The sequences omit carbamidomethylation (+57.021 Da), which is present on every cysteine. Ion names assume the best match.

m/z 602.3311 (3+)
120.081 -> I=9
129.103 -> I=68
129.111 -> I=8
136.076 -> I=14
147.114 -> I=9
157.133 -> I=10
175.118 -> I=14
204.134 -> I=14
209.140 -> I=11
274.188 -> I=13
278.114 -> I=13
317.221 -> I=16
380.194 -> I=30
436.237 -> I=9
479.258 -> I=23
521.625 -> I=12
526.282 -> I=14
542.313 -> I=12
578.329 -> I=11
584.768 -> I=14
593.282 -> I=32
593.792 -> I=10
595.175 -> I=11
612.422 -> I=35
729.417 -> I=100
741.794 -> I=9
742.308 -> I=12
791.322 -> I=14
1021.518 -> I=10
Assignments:
* 147.114 = y1 +K
* 204.134 = y2 +G
* 317.221 = y3 +L
* 729.417 = y7
* 542.313 = y10(2+) +PEK
* 521.625 = y15(3+)
* 380.194 = b3 +LEH
* 479.258 = b4 +V
* 578.329 = b5 +V
* 129.103 = y1-H2O
Sequences that fit:
1. LEHVVGSPEKPLSDLGK, probability 99%
Mods: none; Calculated mass: 1803.9731 Da; Precursor error: -0.9 ppm; Share of listed intensity explained: 53%; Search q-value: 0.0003

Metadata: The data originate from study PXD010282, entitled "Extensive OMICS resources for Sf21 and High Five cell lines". Species listed for the study: Spodoptera frugiperda and Trichoplusia ni. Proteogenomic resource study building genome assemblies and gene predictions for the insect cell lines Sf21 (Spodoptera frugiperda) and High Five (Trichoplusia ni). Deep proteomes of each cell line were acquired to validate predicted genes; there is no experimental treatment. Recorded for this sample: strain: High Five; material: cells; extract: tryptic peptides, high pH reversed-phase prefractionated; method: MaxQuant Andromeda peak list, HCD FTMS. Enzymatic digestion was performed using trypsin. Charge deconvolution was applied to those fragments whose charge was readable.